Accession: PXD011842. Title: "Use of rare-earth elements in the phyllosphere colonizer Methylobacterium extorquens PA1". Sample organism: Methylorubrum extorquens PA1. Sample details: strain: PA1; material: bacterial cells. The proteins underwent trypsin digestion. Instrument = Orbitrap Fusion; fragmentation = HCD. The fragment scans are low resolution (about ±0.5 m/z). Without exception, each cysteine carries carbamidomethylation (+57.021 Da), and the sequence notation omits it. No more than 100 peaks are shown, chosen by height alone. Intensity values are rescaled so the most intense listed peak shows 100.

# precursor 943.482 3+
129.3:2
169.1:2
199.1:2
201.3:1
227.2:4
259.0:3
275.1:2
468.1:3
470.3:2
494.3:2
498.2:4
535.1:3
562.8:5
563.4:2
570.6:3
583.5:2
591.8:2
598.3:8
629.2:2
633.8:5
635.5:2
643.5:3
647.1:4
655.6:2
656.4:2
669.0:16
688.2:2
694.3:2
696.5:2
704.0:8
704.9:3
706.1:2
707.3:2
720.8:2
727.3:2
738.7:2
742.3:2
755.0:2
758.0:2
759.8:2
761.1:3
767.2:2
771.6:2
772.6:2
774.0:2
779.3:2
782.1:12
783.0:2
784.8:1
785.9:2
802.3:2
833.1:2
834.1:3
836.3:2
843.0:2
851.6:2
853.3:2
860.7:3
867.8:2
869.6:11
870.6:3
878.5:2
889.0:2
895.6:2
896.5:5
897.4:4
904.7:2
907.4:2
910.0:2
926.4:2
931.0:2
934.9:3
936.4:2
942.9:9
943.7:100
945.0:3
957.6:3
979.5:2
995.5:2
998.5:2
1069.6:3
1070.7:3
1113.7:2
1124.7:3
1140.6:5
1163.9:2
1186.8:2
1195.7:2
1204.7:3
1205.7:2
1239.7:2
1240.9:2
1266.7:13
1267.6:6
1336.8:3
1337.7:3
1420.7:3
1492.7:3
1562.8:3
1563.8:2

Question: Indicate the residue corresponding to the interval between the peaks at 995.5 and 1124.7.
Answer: The residue matching the gap of 129.2 is glutamate (E), residue mass 129.0.

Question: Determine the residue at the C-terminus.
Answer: Lysine (K).

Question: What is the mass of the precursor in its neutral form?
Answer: 2827.424 Da; that is (m/z − 1.00728) times 3.

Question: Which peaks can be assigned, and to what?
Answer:
ion	m/z
y6	643.5
y8 +PE	869.6
y9 +E	998.5
y10 +A	1069.6
y11 +A	1140.6
y12 +V	1239.7
y13++ +P	669.0
y15 +PE	1562.8
y15++	782.1
y17++ +AA	853.3
b4	470.3
b6 +PE	696.5
b8 +AE	896.5
b9 +V	995.5
b10 +E	1124.7
b10++	562.8
b11 +A	1195.7
b11++	598.3
b12 +A	1266.7
b12++	633.8
b14 +PE	1492.7
b8-H2O	878.5
y8 isotope	870.6
y12 isotope	1240.9
b12 isotope	1267.6
y15 isotope	1563.8

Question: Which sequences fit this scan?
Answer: {"RIAEPEAEVEAAPEPVAAEPEPAAEKK": "very high"}

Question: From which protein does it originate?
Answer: MucR family transcriptional regulator (BK022_13620, A0A1S1P548), residues 140 to 166.

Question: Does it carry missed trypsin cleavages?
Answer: 2, after R1 and K26.